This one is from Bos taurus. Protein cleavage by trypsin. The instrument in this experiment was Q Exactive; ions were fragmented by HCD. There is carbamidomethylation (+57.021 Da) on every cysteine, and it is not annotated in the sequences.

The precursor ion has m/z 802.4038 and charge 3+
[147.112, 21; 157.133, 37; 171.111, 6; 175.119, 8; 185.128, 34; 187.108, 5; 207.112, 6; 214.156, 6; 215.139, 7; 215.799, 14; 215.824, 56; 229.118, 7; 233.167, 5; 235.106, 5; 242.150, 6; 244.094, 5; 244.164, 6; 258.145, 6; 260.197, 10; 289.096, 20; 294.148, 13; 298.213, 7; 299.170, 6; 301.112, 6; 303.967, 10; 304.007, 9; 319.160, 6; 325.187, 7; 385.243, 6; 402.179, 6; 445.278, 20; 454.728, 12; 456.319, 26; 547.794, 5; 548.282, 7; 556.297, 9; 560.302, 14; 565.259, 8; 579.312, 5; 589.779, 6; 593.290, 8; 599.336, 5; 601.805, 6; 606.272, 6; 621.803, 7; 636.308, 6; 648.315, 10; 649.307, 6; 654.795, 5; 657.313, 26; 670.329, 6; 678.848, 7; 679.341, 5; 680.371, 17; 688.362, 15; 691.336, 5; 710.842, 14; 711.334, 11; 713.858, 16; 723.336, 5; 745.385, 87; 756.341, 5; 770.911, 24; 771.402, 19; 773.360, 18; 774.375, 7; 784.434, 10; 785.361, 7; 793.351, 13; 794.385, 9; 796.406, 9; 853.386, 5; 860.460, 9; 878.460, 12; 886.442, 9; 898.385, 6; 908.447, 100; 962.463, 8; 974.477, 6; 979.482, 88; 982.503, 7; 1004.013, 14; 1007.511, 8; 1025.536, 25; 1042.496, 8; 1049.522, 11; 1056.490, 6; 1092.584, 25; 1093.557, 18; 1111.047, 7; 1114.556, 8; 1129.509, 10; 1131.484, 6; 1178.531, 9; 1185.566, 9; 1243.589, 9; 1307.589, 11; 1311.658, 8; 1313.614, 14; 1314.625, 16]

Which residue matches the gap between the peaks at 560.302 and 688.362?
The spacing of 128.060 matches glutamine (Q), whose residue mass is 128.059.

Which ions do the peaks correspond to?
147.11: y1
157.13: a2
171.11: int. AV
185.13: b2
207.11: int. AY-CO
214.16: int. QL-CO
235.11: int. AY
242.15: int. QL
244.09: int. QD
244.16: a3
258.15: int. SAV
260.20: y2
289.10: int. CQ
299.17: int. GQL
301.11: int. GQD
325.19: b4-H2O
402.18: int. CQL
445.28: y4
454.73: y8 2+
560.30: y5
593.29: b11 2+
601.81: y11-H2O 2+
648.32: b12-H2O 2+
657.31: b12 2+
680.37: b7
688.36: y6
713.86: b13 2+
745.39: y7
796.41: precursor-H2O 3+
860.46: b9-H2O
878.46: b9
908.45: y8
962.46: y9-NH3
979.48: y9
1007.51: b10-H2O
1025.54: b10
1092.58: y10
1111.05: y20 2+
1185.57: b11
1313.61: b12
1314.63: b12 13C

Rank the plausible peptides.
{"ALSAVHTPTFCQLAYGQDGQLK": "almost certain"}

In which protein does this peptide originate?
Ribonucleoprotein PTB-binding 1 (RAVER1, A0A3Q1MGH1), residues 258 to 279.

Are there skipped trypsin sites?
No site was missed.

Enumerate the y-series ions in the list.
y1, y2, y4, y5, y6, y7, y8, y9, y10 and y20.